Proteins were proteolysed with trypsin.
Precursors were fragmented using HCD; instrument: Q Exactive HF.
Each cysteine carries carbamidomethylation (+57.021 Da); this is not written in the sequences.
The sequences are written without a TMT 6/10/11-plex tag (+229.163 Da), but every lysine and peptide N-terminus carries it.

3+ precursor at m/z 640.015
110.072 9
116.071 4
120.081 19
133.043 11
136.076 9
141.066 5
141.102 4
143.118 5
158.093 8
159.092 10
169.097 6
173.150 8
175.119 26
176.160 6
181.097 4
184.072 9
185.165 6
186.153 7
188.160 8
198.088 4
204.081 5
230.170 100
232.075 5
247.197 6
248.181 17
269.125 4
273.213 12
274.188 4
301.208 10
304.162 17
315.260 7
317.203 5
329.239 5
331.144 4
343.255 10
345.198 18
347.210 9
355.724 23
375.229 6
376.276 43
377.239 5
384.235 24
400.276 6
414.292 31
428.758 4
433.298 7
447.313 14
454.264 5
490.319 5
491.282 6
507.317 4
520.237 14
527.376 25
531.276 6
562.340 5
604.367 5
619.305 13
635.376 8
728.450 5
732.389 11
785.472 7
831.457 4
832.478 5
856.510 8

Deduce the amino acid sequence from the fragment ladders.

In neutral form, the 3+ precursor at m/z 640.015 has a mass of 1917.023 Da.

For the y series, read from the C-terminus and start from water plus a proton (19.018):
y1 175.119: +156.101 = R
y2 304.162: +129.043 = E
y4 520.237: +216.075 = a gap (could be D + T, or E + S, in either order)
y5 619.305: +99.068 = V
y6 732.389: +113.084 = L/I
y7 831.457: +99.068 = V
Remainder from the last y ion to MH+: 1086.57 = a gap that this step does not resolve

The b ions, taken from the N-terminus, build up from a proton (1.007):
b1 301.208: +300.201 = A with the terminal +229.16
b2 414.292: +113.084 = L/I
b3 527.376: +113.084 = L/I
b5 728.450: +201.074 = a gap (could be N + S, in either order)
b6 785.472: +57.022 = G
b7 856.510: +71.038 = A

Given the precursor mass, the b ion at 856.510 and the y ion at 831.457 break bonds that are 231.07 apart: a gap (could be A + C(+57.02), in either order)

Sequence with mass gaps: ALL{201.074}GA{231.07}VLV{216.075}ER. L = Leu or Ile.

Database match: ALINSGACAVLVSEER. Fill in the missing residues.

201.074: NS, 201.075 by calculation
231.07: C[+57.0215]A, 231.068 by calculation
216.075: SE, 216.075 by calculation
The whole peptide comes to 1917.019 Da, against 1917.023 measured.

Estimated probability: 99%
Matched peaks: immonium C(cam) at 133.043; y(1)-NH3 at 158.093; y(1) at 175.119; cleaved tag at 230.170; a(1) at 273.213; b(1) at 301.208; y(2) at 304.162; int. CAV at 331.144; b(2) at 414.292; y(4) at 520.237; b(3) at 527.376; y(5) at 619.305; b(5) at 728.450; y(6) at 732.389; b(6) at 785.472; y(7) at 831.457; b(7) at 856.510